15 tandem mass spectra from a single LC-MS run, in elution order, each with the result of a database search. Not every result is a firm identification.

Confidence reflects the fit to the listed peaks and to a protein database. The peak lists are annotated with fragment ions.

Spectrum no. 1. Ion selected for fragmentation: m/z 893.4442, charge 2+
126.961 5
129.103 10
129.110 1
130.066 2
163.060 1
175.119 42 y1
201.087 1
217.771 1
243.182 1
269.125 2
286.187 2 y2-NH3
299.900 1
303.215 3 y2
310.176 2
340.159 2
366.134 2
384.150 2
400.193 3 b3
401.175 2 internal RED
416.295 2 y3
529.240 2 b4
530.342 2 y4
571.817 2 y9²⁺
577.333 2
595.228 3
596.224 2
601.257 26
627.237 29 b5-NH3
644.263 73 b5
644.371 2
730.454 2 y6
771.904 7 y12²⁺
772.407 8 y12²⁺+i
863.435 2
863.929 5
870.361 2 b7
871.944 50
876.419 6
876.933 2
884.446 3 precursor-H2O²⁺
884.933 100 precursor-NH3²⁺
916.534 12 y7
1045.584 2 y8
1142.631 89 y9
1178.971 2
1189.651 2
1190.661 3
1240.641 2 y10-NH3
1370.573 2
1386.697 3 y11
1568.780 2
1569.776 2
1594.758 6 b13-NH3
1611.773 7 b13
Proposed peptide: (+43.01)-AEREDPEWSLNIKR - 80%

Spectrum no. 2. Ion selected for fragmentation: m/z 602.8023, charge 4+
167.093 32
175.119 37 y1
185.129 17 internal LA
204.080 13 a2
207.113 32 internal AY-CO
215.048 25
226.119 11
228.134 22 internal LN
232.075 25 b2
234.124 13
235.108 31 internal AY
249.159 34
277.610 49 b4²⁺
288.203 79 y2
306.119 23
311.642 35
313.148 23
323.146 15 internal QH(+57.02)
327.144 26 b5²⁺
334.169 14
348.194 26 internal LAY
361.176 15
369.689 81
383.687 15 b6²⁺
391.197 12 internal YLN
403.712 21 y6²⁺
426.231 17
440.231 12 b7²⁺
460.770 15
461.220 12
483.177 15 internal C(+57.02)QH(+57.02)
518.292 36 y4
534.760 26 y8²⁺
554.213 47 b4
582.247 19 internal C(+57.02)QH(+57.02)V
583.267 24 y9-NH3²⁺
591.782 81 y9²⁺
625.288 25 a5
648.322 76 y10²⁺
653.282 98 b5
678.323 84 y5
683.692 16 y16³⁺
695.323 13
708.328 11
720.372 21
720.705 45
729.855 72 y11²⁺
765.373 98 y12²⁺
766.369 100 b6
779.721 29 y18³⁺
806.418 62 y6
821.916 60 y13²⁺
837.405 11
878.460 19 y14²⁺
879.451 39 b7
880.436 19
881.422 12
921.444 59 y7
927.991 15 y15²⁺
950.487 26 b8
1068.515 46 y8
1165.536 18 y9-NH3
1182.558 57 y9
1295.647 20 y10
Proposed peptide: AC(+57.02)QH(+57.02)VILAYLNFDKC(+57.02)TELR - 85%
Formula: C105H166N30O31S2; Error: +1.0 ppm; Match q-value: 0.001; Protein: Vitellogenin (NEMVEDRAFT_v1g205229, A7S177)

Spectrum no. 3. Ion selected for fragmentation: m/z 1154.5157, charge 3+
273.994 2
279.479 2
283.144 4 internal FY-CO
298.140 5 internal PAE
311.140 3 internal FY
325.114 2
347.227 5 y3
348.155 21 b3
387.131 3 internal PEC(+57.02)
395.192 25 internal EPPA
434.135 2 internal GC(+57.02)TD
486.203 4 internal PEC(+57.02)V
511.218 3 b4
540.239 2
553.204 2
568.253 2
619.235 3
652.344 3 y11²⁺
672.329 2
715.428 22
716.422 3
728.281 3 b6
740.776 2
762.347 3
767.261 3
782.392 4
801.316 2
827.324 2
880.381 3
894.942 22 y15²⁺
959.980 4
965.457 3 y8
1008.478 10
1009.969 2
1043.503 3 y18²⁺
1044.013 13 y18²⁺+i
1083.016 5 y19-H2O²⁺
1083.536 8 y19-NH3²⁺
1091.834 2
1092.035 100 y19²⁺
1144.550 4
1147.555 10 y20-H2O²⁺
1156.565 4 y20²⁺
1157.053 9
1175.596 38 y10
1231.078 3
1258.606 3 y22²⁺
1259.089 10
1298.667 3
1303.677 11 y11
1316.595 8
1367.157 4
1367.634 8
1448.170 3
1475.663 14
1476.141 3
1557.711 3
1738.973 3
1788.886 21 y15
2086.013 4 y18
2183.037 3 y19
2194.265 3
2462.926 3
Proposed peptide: AEFYGC(+57.02)TDGFEPPAEPEC(+57.02)VKPLGC(+57.02)QC(+57.02)LSIK as its M+2 isotope - 90%
Formula: C150H227N37O49S4; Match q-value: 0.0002; Protein: F5/8 type C domain-containing protein (NEMVEDRAFT_v1g129973, A7SSH2)

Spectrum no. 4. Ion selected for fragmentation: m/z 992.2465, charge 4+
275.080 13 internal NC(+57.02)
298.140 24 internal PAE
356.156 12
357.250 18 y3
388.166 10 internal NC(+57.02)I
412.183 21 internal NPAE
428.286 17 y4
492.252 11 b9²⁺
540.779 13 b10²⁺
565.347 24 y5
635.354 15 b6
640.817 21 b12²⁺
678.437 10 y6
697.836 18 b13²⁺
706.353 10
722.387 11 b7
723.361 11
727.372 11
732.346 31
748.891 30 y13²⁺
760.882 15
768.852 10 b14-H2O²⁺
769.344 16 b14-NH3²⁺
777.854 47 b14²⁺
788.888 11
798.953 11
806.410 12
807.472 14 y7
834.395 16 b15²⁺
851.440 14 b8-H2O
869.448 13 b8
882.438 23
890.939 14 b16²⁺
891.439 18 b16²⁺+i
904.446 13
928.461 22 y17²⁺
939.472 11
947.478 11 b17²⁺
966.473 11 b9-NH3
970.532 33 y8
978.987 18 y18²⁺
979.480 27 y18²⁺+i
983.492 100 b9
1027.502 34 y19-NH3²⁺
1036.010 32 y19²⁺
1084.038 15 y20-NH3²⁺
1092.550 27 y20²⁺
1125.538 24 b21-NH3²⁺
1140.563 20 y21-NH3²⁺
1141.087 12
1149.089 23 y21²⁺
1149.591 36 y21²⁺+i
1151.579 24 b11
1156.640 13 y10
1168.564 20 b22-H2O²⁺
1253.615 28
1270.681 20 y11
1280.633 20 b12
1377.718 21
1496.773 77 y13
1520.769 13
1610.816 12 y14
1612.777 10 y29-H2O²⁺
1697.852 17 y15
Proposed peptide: TPVHSLSFNPAENC(+57.02)ILLNTSASNPENSVYELHAIPK as its M+2 isotope - 99%
Formula: C174H271N47O57S; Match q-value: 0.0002; Protein: Coatomer subunit alpha (NEMVEDRAFT_v1g187173, A7S9A4)

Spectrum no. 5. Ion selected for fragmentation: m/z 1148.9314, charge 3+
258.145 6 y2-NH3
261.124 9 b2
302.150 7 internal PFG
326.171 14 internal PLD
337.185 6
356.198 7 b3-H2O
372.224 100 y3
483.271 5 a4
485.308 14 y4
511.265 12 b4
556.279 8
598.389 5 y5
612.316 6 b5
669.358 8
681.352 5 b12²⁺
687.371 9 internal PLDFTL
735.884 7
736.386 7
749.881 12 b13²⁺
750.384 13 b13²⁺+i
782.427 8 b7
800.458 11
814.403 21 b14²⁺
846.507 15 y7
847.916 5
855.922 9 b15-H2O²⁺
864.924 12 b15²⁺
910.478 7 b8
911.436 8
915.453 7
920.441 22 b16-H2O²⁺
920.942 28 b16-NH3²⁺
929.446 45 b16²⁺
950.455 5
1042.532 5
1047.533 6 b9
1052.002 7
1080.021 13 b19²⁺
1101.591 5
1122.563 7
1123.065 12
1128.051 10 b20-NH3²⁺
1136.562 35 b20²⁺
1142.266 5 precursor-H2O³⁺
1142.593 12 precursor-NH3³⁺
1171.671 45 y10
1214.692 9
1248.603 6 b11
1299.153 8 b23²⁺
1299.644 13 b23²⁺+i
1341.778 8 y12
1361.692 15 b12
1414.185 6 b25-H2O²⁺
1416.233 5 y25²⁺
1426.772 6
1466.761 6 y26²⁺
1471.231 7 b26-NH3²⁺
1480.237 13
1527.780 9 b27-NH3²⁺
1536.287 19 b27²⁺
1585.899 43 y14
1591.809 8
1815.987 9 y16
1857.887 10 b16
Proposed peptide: YPIHTGLQHSNIHETEPFGLPLDFTLLPQK as its M+2 isotope - 99%
Formula: C160H240N40O45; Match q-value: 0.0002; Protein: Sulfatase N-terminal domain-containing protein (NEMVEDRAFT_v1g122073, A7SKV6)

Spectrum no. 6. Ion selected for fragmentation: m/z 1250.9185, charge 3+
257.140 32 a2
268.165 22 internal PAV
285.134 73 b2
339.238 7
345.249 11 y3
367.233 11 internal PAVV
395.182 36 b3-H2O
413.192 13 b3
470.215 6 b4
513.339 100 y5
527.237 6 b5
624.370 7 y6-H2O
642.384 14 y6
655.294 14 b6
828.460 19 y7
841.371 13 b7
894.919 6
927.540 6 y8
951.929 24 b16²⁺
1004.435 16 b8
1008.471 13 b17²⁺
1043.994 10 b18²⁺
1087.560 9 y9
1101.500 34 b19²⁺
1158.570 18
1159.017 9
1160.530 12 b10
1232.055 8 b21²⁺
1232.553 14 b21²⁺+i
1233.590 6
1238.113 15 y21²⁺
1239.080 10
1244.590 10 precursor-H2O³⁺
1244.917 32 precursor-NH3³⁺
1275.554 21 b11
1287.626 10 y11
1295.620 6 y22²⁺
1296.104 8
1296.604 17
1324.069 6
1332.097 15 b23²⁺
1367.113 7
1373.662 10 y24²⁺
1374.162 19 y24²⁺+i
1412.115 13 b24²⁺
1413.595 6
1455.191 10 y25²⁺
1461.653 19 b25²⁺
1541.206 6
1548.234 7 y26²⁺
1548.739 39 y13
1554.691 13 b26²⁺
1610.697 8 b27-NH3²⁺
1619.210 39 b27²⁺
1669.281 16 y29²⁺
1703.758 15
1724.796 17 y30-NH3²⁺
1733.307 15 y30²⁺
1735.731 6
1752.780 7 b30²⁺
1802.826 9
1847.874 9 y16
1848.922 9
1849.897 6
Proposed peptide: HFQGGQWYGVDINREDIADNFEAC(+57.02)VWEPAVVK as its M+1 isotope - 99%
Formula: C169H241N45O51S; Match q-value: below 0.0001; Protein: T-complex protein 1 subunit eta (NEMVEDRAFT_v1g238513, A7RIF0)

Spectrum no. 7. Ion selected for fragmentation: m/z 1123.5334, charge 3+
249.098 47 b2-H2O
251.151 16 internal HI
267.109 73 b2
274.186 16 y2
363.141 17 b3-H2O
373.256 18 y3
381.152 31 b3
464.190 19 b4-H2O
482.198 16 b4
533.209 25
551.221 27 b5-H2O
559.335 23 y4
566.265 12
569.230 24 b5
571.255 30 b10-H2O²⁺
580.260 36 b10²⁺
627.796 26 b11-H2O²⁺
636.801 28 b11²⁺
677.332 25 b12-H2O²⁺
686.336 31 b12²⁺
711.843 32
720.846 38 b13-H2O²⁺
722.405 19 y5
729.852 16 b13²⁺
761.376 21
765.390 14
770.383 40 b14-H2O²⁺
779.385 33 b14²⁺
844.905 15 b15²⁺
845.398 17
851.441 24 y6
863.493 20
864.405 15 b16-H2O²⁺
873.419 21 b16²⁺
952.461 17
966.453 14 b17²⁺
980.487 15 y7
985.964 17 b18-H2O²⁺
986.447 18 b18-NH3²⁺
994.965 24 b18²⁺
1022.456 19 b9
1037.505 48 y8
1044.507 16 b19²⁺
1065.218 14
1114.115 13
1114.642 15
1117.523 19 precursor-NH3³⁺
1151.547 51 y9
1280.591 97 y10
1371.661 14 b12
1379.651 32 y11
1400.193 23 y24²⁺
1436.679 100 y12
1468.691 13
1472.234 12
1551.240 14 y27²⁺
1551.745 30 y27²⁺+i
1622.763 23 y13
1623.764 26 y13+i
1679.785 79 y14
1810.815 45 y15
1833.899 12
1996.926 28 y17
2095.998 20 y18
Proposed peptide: EHNTSPEINHIVSVMGWGVENGEEYWVVR as its M+1 isotope - 99%
Formula: C149H219N41O47S; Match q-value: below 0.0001; Protein: cathepsin X (NEMVEDRAFT_v1g117697, A7SGN5)

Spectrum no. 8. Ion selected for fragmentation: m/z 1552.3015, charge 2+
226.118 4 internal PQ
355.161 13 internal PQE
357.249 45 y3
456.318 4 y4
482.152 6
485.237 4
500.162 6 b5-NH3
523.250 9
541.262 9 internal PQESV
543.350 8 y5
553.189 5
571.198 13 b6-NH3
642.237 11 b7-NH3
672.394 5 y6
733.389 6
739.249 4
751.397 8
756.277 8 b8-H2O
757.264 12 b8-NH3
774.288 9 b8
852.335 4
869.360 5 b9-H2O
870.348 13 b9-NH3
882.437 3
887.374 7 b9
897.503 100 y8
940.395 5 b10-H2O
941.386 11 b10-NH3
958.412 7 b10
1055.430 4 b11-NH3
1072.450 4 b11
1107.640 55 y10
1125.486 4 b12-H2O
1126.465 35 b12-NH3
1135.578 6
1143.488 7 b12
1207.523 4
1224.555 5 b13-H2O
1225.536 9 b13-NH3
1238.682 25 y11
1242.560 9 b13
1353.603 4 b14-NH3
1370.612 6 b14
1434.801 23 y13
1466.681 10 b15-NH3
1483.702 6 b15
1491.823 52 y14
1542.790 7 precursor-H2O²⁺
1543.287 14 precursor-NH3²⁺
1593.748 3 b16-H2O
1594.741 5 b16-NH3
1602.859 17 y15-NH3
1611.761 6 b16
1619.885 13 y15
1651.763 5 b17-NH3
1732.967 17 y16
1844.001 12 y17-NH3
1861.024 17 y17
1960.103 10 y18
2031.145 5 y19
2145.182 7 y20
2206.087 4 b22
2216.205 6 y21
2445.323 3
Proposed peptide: QGDSEAADLANAVQLQGPVMPIPQESVPIK as its M+1 isotope - 99%
Formula: C134H220N36O46S; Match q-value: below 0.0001; Protein: 60S ribosomal protein L13 (NEMVEDRAFT_v1g242697, A7S405)

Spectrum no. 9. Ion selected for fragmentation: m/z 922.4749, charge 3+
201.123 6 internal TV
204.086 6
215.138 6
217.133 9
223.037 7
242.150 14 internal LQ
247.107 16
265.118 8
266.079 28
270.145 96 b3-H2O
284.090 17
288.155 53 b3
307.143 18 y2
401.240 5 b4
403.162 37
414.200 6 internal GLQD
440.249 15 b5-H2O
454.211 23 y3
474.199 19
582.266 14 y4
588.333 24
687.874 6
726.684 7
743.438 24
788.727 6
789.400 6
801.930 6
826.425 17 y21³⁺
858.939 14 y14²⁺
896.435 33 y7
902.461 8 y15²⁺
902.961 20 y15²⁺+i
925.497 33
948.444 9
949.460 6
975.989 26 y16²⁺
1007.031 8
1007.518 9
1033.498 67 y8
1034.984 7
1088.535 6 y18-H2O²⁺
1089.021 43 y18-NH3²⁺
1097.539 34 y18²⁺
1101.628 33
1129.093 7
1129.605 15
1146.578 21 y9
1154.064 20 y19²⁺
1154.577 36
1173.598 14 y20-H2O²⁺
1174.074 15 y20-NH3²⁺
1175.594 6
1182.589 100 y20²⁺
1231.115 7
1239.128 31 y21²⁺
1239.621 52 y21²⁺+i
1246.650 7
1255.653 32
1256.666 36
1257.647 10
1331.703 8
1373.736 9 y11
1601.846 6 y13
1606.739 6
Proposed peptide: TSVLGLQDFSDIDKVIHNTVQFC(+57.02)K as its M+1 isotope - 99%
Formula: C122H194N32O39S; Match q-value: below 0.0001; Protein: ADP-ribosylglycohydrolase (NEMVEDRAFT_v1g243600, A7S8N1)

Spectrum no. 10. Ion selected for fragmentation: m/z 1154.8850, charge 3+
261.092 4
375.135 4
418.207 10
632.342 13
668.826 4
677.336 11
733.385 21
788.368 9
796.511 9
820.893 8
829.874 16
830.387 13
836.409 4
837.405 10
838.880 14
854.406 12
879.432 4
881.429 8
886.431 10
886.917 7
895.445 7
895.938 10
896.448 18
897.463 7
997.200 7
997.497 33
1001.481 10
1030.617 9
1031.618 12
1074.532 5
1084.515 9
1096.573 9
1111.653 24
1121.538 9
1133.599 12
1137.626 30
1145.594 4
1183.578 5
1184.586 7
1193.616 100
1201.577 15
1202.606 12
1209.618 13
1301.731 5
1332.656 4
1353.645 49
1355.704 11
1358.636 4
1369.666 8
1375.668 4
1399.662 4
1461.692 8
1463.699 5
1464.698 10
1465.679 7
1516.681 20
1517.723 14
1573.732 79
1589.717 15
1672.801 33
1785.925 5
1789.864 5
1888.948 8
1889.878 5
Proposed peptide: no peptide assigned

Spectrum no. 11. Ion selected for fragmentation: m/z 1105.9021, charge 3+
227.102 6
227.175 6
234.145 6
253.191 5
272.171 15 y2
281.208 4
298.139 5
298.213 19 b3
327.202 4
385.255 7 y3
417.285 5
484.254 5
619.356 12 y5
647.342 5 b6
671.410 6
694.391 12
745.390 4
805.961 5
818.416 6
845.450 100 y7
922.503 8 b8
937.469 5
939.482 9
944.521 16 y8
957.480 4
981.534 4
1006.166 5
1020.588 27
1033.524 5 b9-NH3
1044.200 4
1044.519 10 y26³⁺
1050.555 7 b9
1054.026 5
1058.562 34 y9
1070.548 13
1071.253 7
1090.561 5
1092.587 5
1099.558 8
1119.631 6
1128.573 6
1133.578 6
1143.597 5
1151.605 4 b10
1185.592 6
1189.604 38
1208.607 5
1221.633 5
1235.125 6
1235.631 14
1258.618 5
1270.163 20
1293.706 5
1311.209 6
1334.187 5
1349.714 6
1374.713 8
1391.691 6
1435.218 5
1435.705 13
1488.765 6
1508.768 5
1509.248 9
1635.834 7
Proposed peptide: LAIFSDKFQTGLDLEFNK(+43.01)M(+15.99)NVPESFLPR - 35%

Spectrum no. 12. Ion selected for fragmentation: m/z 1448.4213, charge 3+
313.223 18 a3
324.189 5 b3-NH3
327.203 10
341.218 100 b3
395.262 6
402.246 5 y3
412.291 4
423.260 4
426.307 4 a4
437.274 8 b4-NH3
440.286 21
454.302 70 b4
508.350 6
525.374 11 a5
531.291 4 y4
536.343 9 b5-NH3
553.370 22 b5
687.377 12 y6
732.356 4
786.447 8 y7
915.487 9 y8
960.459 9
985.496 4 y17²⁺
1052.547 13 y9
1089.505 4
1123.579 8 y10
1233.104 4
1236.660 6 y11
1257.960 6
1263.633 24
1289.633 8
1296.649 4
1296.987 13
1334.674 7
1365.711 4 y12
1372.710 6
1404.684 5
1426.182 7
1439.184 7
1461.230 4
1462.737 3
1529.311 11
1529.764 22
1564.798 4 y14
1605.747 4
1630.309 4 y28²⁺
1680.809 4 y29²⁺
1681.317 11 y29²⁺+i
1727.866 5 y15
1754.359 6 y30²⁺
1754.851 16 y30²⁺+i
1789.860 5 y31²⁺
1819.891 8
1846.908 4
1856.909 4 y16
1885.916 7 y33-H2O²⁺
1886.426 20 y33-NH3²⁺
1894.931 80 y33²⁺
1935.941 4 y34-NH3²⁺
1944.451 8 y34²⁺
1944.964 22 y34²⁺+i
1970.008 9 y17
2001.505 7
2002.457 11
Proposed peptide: NLLLVPIAFTSDHIETLHELDIEYAQELAHEVGVENIR as its M+2 isotope - 98%
Formula: C195H306N50O62; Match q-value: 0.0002; Protein: Ferrochelatase (NEMVEDRAFT_v1g186132, A7S629)

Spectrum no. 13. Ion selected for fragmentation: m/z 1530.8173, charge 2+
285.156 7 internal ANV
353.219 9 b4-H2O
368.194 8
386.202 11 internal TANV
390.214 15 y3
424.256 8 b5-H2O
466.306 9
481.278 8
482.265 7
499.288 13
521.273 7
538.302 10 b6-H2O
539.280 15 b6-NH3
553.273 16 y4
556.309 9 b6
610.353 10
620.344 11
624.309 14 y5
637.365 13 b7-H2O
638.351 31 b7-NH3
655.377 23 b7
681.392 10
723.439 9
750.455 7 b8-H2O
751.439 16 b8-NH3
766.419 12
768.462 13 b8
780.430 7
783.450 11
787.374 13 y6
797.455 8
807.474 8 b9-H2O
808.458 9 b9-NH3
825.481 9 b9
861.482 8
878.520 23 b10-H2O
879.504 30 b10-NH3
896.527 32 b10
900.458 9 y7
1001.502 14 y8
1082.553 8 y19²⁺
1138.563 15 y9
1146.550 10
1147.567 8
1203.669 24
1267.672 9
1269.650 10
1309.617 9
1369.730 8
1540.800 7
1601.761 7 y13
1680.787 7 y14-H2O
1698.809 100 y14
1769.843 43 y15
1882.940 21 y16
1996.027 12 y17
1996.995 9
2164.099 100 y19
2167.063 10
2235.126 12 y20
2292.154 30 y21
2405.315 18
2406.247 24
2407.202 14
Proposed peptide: GVLTANVLGAPALLAPGQFMHTLYAYGWK as its M+1 isotope - 99%
Formula: C145H219N35O36S; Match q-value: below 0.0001

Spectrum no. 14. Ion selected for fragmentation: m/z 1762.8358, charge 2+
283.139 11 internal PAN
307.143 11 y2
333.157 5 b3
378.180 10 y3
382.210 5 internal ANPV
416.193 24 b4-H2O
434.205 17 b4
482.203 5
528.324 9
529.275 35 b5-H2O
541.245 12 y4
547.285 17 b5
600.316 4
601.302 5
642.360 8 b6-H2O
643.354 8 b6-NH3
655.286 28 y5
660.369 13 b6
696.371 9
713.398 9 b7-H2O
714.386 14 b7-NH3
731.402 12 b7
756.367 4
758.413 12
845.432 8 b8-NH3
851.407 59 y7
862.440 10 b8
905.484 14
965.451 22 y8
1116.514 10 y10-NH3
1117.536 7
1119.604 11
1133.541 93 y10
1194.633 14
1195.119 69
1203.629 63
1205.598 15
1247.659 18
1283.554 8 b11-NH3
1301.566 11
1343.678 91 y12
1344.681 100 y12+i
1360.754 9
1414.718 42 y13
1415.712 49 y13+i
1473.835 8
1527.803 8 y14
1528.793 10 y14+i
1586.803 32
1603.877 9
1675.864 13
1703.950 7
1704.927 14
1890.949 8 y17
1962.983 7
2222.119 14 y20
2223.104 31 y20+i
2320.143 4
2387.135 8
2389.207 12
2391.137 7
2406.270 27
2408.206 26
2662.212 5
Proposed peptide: NAFTIIAMC(+57.02)DYPYATDFLAPLPANPVNYAC(+57.02)K as its M+3 isotope - 99%
Formula: C161H237N37O46S3; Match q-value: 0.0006

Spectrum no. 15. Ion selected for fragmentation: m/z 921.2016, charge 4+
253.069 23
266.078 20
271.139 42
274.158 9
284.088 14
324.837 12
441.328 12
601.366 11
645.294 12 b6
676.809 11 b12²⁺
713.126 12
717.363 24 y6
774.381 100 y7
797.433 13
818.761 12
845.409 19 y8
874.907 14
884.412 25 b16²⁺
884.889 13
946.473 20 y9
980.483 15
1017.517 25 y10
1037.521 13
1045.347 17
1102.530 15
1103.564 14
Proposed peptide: EMAAIETEKFSN(+0.98)MVNAIGAETIQAIATAGPDMQVK as its M+1 isotope - 50%; or EMAAIETEKFSNMVN(+0.98)AIGAETIQAIATAGPDMQVK as its M+1 isotope - 10%

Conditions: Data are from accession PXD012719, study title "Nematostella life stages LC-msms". Source organism: Nematostella vectensis. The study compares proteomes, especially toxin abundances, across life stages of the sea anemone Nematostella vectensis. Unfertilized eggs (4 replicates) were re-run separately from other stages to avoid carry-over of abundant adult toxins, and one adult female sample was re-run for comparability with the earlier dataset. The peptides come from proteins digested with trypsin. The peptide ions were fragmented by HCD; the mass spectrometer was Q Exactive.